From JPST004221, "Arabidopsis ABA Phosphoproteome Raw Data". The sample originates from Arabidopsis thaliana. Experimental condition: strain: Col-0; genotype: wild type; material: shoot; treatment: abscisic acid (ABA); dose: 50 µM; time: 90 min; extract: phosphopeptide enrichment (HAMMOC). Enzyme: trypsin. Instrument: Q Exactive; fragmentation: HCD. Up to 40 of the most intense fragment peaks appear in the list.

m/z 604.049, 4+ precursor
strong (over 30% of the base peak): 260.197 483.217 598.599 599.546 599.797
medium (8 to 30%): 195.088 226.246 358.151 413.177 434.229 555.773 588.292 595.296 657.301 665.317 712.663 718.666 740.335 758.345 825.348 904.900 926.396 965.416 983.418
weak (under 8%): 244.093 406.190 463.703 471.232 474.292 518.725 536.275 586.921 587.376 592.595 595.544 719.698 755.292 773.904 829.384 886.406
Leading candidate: EQKDETHETVKEEDQIVDIK
Match probability: 60%
Other contenders: none close
Measured neutral mass: 2412.167 Da
Interpreted peaks:
y2 +IK	260.197
y4 +VD	474.292
y5 +I	587.376
b18^3	718.666
b4-18	483.217
b15-18^2	904.900
parent-18^4	599.546
parent-17^4	599.797
int(DQ)	244.093